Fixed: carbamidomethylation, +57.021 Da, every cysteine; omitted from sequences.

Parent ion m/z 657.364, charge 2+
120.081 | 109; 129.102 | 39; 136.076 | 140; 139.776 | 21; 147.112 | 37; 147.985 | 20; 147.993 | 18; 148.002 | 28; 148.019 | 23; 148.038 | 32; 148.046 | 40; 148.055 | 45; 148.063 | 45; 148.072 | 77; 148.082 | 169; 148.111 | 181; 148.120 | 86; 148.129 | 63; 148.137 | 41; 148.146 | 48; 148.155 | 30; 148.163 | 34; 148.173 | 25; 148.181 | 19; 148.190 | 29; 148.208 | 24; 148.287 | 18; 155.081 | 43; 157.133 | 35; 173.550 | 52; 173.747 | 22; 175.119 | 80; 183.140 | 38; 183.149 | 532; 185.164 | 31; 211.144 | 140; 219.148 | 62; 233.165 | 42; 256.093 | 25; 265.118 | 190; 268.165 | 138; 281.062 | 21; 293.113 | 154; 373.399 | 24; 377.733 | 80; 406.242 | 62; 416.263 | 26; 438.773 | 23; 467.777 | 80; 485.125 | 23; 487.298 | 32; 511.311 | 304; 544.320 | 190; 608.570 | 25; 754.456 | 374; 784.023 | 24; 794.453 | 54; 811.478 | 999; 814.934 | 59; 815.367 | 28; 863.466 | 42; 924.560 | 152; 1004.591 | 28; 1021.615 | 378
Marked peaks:
175.12	y1
416.26	y3
487.30	y4
544.32	y5
754.46	y7
377.73	y7++
811.48	y8
406.24	y8++
924.56	y9
1021.62	y10
511.31	y10++
293.11	b2
794.45	y8-NH3
1004.59	y10-NH3
265.12	a2
155.08	internal GP
183.15	internal PI-CO
211.14	internal PI
268.17	internal PIG
136.08	imm. Y
Candidates:
1. YEPIGPLGAQLR, 99%
Modified residues: none; Chemical formula: C60H96N16O17; Theoretical neutral mass: 1312.7139 Da; Precursor neutral mass: 1312.713 Da

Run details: enzyme=trypsin. The experiment used Orbitrap Fusion as its mass spectrometer.